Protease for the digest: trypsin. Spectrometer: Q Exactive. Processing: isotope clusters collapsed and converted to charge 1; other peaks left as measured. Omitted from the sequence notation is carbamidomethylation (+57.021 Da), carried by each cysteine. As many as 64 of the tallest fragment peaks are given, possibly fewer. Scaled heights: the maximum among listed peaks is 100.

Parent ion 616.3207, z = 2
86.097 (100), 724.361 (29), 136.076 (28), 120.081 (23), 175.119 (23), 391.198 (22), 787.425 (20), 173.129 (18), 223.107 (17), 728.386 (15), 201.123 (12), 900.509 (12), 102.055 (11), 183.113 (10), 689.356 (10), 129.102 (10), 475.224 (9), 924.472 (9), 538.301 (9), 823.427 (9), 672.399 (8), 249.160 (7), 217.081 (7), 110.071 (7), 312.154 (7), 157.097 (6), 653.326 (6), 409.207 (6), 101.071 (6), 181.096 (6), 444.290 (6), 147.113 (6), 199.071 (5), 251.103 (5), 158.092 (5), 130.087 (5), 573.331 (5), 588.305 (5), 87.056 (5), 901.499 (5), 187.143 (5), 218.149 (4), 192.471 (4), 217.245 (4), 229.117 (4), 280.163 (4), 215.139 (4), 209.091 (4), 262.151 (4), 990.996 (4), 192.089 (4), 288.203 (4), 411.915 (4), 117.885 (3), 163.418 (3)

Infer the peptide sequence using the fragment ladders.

Precursor: m/z 616.3207; charge: 2+; neutral mass: 1230.627 Da.

y-ion series, C-terminus onward, starting at 19.018 (water plus a proton):
y1 175.119: +156.101 = R
y2 262.151: +87.032 = S
y4 538.301: +276.150 = a gap consistent with L/I + Y
y5 653.326: +115.025 = D
y6 724.361: +71.035 = A
y7 823.427: +99.066 = V
y8 924.472: +101.045 = T
Mass difference, last y ion to MH+: 307.16 = an unassigned stretch

For the b series, read from the N-terminus and start from a proton (1.007):
b2 209.091: +208.084 = a gap consistent with A + H
b4 409.207: +200.116 = a gap consistent with L/I + S, or T + V

b 209.091 plus y 924.472 differs from the neutral mass plus two protons by 99.08 = V

What the steps support is <gap 208.084>VTVAD<gap 276.150>SR; they leave the rest open.

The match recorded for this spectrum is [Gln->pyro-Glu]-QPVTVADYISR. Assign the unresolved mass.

The gap of 208.084 is [Gln->pyro-Glu]-QP, calculated 208.085.
The gap of 276.150 is YI, calculated 276.147.
The whole peptide comes to 1230.624 Da, against 1230.627 measured.

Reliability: near certain, 99%
Matched peaks: 86.097: immonium L/I | 724.361: y(6) | 136.076: immonium Y | 175.119: y(1) | 391.198: b(4)-H2O | 173.129: int VT-CO | 201.123: int VT | 183.113: int VT-H2O | 924.472: y(8) | 538.301: y(4) | 823.427: y(7) | 653.326: y(5) | 409.207: b(4) | 101.071: immonium Q | 181.096: a(2) | 158.092: y(1)-NH3 | 280.163: a(3) | 209.091: b(2) | 262.151: y(2)